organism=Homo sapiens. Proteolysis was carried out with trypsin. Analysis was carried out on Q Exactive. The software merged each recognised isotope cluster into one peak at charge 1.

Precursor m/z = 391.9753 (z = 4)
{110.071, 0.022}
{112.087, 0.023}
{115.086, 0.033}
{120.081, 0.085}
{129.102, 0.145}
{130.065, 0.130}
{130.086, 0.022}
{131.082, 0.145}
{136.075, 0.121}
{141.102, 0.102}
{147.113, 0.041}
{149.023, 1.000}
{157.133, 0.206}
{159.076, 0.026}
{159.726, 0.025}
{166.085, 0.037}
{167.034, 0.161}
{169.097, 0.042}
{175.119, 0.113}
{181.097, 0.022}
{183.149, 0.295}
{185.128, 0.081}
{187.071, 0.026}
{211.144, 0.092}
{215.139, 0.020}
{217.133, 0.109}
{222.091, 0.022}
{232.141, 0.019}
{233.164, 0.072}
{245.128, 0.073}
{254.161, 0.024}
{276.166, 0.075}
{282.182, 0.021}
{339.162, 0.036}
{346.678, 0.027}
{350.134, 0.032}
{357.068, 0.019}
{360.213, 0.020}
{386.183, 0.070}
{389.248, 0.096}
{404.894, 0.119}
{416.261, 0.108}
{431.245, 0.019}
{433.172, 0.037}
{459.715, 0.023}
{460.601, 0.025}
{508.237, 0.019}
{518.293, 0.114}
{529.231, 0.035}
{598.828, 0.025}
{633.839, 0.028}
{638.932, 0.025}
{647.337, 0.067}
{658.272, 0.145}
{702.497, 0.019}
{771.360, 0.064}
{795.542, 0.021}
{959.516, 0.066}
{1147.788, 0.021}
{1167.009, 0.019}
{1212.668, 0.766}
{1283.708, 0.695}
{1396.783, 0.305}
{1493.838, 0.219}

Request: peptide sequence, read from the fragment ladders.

The neutral mass calculated from the precursor m/z 391.9753 and charge 4+ is 1563.872 Da.

In the y series, reading runs from the C-terminus and begins at water plus a proton (19.018):
y1 175.119: +156.101 = R
y2 276.166: +101.047 = T
y3 389.248: +113.082 = L/I
y4 518.293: +129.045 = E
y5 647.337: +129.044 = E
y? 959.516: +312.179 = residues not identified by this step
y? 1212.668: +253.152 = a gap that may be P + R (this step gives no order)
y? 1283.708: +71.040 = A
y? 1396.783: +113.075 = L/I
y? 1493.838: +97.055 = P
Mass difference, last y ion to MH+: 71.04 = A

The b series goes from the N-terminus, and its starting value is a proton (1.007):
b2 169.097: +168.090 = a gap that may be A + P (this step gives no order)
b3 282.182: +113.085 = L/I

So far the sequence reads APLA[253.152][312.179]EELTR, with masses in place of the unread parts. Leu and Ile weigh the same, so both are written L.

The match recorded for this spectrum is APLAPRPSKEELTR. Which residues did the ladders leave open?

- PR: calculated 253.154, observed 253.152
- PSK: calculated 312.180, observed 312.179
The peptide's calculated mass is 1563.873 Da.

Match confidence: confident, 99%
Annotation: {"1212.668": "y10", "1283.708": "y11", "1396.783": "y12", "183.149": "internal PL-CO", "1493.838": "y13", "157.133": "internal LA-CO", "404.894": "y10+++", "518.293": "y4", "175.119": "y1", "141.102": "a2", "389.248": "y3", "211.144": "internal PL", "185.128": "internal LA", "276.166": "y2", "647.337": "y5", "959.516": "y8", "169.097": "b2", "633.839": "y11-NH3++", "254.161": "internal PR", "112.087": "Imm-R-NH3", "282.182": "b3", "215.139": "internal LT"}